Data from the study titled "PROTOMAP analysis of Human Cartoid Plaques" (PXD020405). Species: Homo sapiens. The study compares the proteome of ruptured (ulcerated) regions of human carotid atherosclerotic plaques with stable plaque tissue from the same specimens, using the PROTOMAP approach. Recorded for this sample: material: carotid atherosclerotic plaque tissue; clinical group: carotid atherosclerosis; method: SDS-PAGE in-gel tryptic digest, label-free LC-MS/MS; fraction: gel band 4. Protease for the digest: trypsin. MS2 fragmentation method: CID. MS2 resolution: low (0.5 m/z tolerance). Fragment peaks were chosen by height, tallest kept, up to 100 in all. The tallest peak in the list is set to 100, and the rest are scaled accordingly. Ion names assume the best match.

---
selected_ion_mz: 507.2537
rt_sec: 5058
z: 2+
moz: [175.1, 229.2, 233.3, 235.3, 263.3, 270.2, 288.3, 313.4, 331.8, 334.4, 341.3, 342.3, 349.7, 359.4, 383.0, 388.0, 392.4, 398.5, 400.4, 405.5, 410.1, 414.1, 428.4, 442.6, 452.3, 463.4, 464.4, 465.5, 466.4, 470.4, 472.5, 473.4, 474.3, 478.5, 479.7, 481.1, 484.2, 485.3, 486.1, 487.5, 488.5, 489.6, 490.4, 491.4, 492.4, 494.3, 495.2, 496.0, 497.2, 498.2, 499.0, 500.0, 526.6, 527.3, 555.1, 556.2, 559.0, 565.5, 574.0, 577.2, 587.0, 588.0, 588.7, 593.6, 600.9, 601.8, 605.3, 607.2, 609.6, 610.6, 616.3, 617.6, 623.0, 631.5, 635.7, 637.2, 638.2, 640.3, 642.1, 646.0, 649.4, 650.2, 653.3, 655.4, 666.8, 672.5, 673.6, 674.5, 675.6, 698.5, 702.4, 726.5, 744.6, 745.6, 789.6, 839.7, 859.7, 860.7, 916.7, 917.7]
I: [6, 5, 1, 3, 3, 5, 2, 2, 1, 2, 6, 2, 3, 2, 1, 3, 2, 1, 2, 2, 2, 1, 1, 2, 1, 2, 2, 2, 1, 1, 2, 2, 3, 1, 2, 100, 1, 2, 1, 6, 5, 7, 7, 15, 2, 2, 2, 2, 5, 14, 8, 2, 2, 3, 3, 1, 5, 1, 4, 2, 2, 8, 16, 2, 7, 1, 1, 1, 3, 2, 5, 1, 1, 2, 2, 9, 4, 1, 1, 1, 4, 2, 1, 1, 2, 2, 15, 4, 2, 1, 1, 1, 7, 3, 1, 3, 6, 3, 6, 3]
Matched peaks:
270.2: b(3)
288.3: y(2)
359.4: y(3)
487.5: y(4)
498.2: parent-H2O 2+
527.3: b(6)
637.2: b(7)-H2O
638.2: b(7)-H2O M+1
673.6: y(6)
674.5: y(6) M+1
744.6: y(7)
745.6: y(7) M+1
839.7: b(9)
859.7: y(8)
860.7: y(8) M+1
916.7: y(9)
917.7: y(9) M+1
Top hit: PGDAGEQAIR (0.99)
Modified residues: none | Theoretical neutral mass: 1012.4938 Da | Mass error: -0.9 ppm | Explained intensity: 23% | Bonds covered: 8 of 9 | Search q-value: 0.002 | From protein: Vinculin (VCL, P18206) | Termini: one end was not made by the enzyme | Order not fixed by the main ion series: G5-E6